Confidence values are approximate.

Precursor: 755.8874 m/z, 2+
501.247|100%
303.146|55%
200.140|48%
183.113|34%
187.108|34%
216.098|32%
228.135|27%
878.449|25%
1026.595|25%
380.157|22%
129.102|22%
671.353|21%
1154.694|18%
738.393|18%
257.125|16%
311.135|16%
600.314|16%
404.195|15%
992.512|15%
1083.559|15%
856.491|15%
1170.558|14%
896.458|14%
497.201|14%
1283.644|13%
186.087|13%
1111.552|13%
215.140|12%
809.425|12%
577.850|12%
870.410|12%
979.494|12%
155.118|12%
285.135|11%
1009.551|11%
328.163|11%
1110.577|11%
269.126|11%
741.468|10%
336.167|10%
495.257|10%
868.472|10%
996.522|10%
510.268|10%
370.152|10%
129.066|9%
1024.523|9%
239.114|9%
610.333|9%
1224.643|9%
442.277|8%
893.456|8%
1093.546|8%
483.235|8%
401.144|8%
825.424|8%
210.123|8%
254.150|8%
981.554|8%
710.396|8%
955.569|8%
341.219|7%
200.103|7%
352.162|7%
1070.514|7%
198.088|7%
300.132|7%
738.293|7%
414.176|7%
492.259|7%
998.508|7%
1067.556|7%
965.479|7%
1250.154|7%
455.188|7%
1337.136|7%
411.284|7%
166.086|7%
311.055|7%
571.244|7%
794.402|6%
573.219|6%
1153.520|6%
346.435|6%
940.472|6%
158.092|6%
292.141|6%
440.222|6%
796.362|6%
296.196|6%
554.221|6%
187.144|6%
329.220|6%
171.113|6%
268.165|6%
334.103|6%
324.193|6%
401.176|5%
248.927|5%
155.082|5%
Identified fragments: 166.086 y1+, 303.146 y2+, 404.195 y3+, 501.247 y4+, 600.314 y5+, 671.353 y6+, 998.508 y9+, 1170.558 y11+, 1283.644 y12+, 228.135 b2+, 341.219 b3+, 285.135 y2-H2O+, 483.235 y4-H2O+, 1153.520 y11-NH3+, 210.123 b2-H2O+, 324.193 b3-NH3+, 495.257 b5-H2O+, 893.456 b9-H2O+, 992.512 b10-H2O+, 200.140 a2+, 268.165 internal AVP, 328.163 internal NNV, 336.167 internal PTH, 401.144 internal GDNN
Hits:
#1 QVIGDNNVAVPTHF	99%
Modifications: none
Chemical formula: C67H103N19O21
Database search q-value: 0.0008
Protein match: Endonuclease G, mitochondrial (cps-6, Q95NM6)
Taxon: Caenorhabditis elegans

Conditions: Sample species: Caenorhabditis elegans. Sample details: strain: syp-4::ha(ie29); gfp::cosa-1(meIs8); genotype: HA-tagged SYP-4, GFP-tagged COSA-1; material: meiotic nuclei from germline; time: young adult (48 hours after L1); medium: peptone-enriched nematode growth medium with E. coli OP50; treatment: bait: anti-HA antibody (SYP-4::HA); extract: anti-HA immunoprecipitation, in-gel digestion. Protein cleavage by chymotrypsin.